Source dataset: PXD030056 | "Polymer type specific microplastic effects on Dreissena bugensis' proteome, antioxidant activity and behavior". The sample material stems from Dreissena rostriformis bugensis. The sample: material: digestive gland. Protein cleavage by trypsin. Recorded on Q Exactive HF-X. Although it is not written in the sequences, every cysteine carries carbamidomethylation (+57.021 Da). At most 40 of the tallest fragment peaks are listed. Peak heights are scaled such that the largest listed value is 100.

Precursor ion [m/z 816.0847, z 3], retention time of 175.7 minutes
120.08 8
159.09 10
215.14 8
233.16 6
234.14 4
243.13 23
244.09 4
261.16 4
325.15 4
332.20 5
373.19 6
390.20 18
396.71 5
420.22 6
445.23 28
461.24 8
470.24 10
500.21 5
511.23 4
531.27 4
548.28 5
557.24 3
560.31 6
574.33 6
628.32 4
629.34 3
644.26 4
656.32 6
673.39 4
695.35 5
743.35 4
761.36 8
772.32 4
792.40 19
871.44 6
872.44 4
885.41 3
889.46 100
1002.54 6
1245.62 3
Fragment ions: 120.08 = Imm-F; 159.09 = Imm-W; 215.14 = a2; 233.16 = int(FI-CO); 234.14 = y2; 243.13 = b2; 244.09 = int(DQ); 261.16 = int(FI); 332.20 = int(FIA); 373.19 = int(PFQ); 390.20 = b3; 396.71 = y6^2; 420.22 = y3; 445.23 = y7^2; 461.24 = int(EFIA); 470.24 = int(PPFQ); 500.21 = int(PTWD); 548.28 = y4; 574.33 = b5; 656.32 = int(PPFQW); 673.39 = b6; 695.35 = y5; 743.35 = int(PPFQWS); 792.40 = y6; 871.44 = y7-H2O; 872.44 = y7-NH3; 889.46 = y7; 1002.54 = y8; 1245.62 = y10
First choice: LEFIAVSGPTWDQLPPFQWSK (confidence 99%)
Precursor error: -1.9 ppm
Intensity explained: 87%
Backbone bonds with an ion: 12 of 20
Protein match: Phospholipase B-like (DPMN_083818, A0A9D4BIT9)
Location: 491-511
Stretches of unproven order: L1-E2, I4-A5, S7-W11, D12-Q13, S20-K21